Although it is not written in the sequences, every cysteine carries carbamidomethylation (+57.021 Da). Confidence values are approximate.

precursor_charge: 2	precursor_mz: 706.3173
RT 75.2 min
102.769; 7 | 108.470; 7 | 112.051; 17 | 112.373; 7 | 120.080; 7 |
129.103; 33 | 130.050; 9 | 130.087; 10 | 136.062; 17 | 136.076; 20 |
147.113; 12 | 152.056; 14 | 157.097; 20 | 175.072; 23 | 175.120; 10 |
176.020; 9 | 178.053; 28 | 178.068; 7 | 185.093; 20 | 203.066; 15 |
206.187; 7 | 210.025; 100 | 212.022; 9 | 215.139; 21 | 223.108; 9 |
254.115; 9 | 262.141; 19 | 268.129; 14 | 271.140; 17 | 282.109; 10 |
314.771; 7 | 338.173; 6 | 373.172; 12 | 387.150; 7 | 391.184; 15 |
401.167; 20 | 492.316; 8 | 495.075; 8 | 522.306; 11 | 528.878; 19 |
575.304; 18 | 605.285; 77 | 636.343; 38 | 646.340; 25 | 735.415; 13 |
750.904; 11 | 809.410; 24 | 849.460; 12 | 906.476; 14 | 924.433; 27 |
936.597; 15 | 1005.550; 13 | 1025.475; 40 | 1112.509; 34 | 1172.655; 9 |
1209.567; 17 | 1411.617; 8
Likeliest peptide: DSPSTDYAAIEDK (confidence 99%)
Modified residues: none; Precursor mass error: +3.5 ppm; Matched intensity: 46%; Bond coverage: 10 of 12; Organism: Staphylococcus aureus
Fragment annotation: 129.103 is y1-H2O, 130.087 is y1-NH3, 136.076 is immonium Y, 147.113 is y1, 175.072 is a2, 203.066 is b2, 262.141 is y2, 282.109 is b3-H2O, 373.172 is y3-H2O, 387.150 is b4, 391.184 is y3, 401.167 is int(PSTD), 575.304 is y5, 605.285 is y11²⁺, 646.340 is y6, 809.410 is y7, 924.433 is y8, 1025.475 is y9, 1112.509 is y10, 1209.567 is y11, 1411.617 is prec

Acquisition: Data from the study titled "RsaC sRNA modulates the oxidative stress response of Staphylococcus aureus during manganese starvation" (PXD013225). Sample species: Staphylococcus aureus. The sample: material: cytoplasmic proteins; method: label-free nanoLC-MS/MS. Proteolysis: trypsin.